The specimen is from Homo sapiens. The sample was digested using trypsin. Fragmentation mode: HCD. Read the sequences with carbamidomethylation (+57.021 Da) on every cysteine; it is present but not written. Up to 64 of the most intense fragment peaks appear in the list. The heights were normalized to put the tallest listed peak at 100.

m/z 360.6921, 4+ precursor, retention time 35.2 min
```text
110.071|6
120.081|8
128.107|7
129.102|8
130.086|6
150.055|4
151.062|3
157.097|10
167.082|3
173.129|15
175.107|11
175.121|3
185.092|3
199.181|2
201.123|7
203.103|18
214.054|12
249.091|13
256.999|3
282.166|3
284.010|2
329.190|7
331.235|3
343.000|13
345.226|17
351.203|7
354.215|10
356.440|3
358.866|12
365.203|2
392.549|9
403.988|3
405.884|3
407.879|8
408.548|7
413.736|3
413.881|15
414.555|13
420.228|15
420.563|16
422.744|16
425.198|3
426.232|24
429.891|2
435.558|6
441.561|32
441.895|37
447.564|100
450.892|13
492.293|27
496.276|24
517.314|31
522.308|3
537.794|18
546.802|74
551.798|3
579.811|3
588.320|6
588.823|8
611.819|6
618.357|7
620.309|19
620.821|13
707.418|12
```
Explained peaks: 175.121 -> y(1)+; 345.226 -> y(3)+; 492.293 -> y(4)+; 707.418 -> y(6)+; 354.215 -> y(6)++; 422.744 -> y(7)++; 282.166 -> y(7)+++; 496.276 -> y(8)++; 546.802 -> y(9)++; 620.309 -> y(10)++; 413.881 -> y(10)+++; 447.564 -> y(11)+++; 201.123 -> b(2)+; 413.736 -> y(7)-H2O++; 537.794 -> y(9)-H2O++; 588.320 -> y(10)-CH4SO++; 173.129 -> a(2)+; 356.440 -> precursor-NH3++++; 249.091 -> internal TM(ox); 110.071 -> H immonium; 120.081 -> F immonium; 588.823 -> y(10)-CH4SO++ 13C
Peptide candidates:
- VTM(ox)TFHSKFGIR | 0.99
Molecular formula: C65H102N18O17S
Calculated monoisotopic mass: 1438.7391 Da
Precursor error: +0.1 ppm
Cleavages seen: 9 of 11
Neutral mass: 1438.739 Da
Order not fixed by the main ion series: S7-K8, G10-I11